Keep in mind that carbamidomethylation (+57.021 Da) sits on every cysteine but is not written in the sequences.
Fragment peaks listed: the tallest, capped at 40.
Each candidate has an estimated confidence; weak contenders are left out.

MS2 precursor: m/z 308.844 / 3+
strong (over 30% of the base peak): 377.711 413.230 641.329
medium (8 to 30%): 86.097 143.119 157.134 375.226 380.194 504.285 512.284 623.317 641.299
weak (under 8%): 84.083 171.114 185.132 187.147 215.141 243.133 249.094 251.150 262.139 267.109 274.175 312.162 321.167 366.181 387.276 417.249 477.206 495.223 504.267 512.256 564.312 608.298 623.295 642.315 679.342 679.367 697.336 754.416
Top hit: VAIEHLDK (99%)
Modifications: none | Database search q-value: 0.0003 | Protein's organism: Homo sapiens | Order taken from the database: D7-K8
Fragment matches: 262.14 y2; 375.23 y3; 512.28 y4; 641.33 y5; 321.17 y5(2+); 754.42 y6; 377.71 y6(2+); 413.23 y7(2+); 171.11 b2; 623.32 y5-H2O; 312.16 y5-H2O(2+); 143.12 a2; 157.13 int(AI-CO); 185.13 int(AI); 215.14 int(IE-CO); 243.13 int(IE); 251.15 int(HL); 267.11 int(EH); 366.18 int(HLD); 380.19 int(IEH); 495.22 int(EHLD); 86.10 imm L/I

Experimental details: Taxonomy: Homo sapiens. Recorded for this sample: strain: 201B7 induced pluripotent stem cell line (passage 32); material: cell lysate tryptic digest. Digested with trypsin. Instrument of acquisition: TripleTOF 5600.